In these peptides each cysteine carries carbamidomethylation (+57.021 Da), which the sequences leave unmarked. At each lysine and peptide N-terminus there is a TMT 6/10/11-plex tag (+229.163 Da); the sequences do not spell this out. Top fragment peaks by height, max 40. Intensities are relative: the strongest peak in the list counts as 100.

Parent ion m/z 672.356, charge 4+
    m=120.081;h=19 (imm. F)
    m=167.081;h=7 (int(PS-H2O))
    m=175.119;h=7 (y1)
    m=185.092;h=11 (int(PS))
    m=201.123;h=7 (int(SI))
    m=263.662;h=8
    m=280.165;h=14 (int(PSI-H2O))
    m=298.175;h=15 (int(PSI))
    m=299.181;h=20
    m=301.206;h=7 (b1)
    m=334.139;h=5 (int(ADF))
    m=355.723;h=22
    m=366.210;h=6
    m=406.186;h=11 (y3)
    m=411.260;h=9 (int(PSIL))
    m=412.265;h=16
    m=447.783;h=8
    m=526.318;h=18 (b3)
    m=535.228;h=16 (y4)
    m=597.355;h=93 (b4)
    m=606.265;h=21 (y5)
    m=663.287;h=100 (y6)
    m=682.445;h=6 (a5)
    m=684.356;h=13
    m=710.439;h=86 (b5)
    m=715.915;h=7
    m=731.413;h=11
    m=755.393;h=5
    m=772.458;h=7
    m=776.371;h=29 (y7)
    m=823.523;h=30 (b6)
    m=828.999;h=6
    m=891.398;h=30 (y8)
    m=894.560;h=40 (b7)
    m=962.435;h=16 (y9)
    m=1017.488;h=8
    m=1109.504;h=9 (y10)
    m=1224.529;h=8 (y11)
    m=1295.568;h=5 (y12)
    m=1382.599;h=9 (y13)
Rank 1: APQAIIAPSILSADFADLGAECAR, secure, 99%
Calculated mass: 2685.3999 Da
Explained intensity: 82%
Backbone bonds with an ion: 18 of 23
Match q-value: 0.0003
Protein: Ribulose-phosphate 3-epimerase (CTHT_0003090, G0RZI6)
Location: 2-25
Taxon: Chaetomium thermophilum
Measured neutral mass: 2685.395 Da
Order taken from the database: P2-Q3, P8-L11, C22-A23

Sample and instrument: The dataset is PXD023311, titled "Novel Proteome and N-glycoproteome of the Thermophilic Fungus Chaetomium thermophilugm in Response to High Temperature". Sample source (organism): Thermochaetoides thermophila. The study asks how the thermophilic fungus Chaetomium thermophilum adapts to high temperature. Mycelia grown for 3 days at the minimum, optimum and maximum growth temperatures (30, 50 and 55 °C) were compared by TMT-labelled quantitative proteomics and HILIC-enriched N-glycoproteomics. Sample conditions: strain: CGMCC 3.17990; material: mycelium; medium: CCM medium; time: 3 days growth; temperature: 30, 50 and 55 °C mixed in one TMT set; fraction: 6. The proteins underwent trypsin digestion. Peptides were fragmented with HCD and the spectra were recorded on Q Exactive Plus.